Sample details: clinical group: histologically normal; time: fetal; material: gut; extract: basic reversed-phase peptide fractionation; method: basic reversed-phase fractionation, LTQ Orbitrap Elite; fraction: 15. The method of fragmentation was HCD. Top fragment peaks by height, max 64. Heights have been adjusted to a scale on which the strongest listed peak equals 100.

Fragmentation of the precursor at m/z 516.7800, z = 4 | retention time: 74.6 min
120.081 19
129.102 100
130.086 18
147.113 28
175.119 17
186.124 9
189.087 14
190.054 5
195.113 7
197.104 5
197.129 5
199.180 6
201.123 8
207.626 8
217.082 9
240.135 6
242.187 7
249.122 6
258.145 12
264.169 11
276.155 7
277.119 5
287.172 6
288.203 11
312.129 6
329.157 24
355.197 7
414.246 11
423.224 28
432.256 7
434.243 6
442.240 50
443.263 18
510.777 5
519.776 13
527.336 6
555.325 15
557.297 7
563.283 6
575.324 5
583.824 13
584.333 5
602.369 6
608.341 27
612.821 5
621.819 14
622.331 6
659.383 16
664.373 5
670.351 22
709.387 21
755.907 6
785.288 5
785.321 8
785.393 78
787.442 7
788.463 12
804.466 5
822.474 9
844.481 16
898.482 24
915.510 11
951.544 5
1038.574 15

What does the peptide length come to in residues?
A total of 18 residues.

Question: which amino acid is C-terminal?
It is lysine (K).

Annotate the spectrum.
* 147.113 = y1
* 276.155 = y2
* 423.224 = y3
* 608.341 = y5
* 709.387 = y6
* 355.197 = y6^2+
* 822.474 = y7
* 519.776 = y9^2+
* 583.824 = y10^2+
* 329.157 = b3
* 442.240 = b4
* 555.325 = b5
* 670.351 = b6
* 557.297 = b10^2+
* 621.819 = b11^2+
* 129.102 = y1-18
* 130.086 = y1-17
* 258.145 = y2-18
* 804.466 = y7-18
* 510.777 = y9-18^2+
* 197.104 = b2-17
* 312.129 = b3-17
* 414.246 = a4
* 186.124 = internal-GK
* 189.087 = internal-SE-28
* 217.082 = internal-SE
* 242.187 = internal-LK
* 249.122 = internal-FE-28
* 277.119 = internal-FE
* 287.172 = internal-TGK
* 120.081 = immonium F

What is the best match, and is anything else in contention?
GRDLLDDLKSELTGKFEK [very strong]

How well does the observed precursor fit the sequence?
Error in ppm: +0.5 (calculated m/z 516.7797).